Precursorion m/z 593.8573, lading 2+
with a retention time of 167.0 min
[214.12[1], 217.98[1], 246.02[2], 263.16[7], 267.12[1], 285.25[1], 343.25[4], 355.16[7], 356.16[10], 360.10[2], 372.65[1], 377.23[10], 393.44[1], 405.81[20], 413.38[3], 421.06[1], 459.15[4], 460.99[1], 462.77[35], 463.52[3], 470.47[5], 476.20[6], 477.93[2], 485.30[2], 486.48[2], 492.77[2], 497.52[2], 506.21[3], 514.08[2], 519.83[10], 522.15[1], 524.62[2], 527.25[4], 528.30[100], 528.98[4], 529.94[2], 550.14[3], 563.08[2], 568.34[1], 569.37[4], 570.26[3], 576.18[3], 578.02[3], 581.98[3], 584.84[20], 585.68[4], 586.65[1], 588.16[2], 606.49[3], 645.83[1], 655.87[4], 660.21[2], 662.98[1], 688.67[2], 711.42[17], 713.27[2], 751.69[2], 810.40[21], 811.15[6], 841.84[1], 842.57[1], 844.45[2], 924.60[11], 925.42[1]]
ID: [+229.1629]-LPSALVNML
Confidence: near certain
Modified residues: a TMT 6/10/11-plex tag on the N-terminus
Molecular formula: C51[13C]4H96N11[15N]O14S
Error: +0.5 ppm
Backbone bonds with an ion: 5 of 8
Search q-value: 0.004
Source protein: E3 ubiquitin-protein ligase HERC2 (PAPYR_6903, A0ABQ8UH86)
Position in protein: 3572-3580
Taxon: Paratrimastix pyriformis
Neutral mass: 1185.700 Da
Ions assigned: 263.16 y2+ | 343.25 b1+ | 360.10 y3-NH3+ | 377.23 y3+ | 459.15 y4-NH3+ | 476.20 y4+ | 527.25 b3+ | 584.84 prec-H2O++ | 711.42 b5+ | 810.40 b6+ | 924.60 b7+ | 925.42 b7+ isotope

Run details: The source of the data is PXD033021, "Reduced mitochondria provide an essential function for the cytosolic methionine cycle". Source organism: Paratrimastix pyriformis. Sample conditions: material: cells; tmt channels: differential centrifugation subcellular fractions (LOPIT). Protein cleavage by trypsin. Instrument: Orbitrap Fusion; fragmentation: CID. The fragment scans are low resolution (about ±0.5 m/z).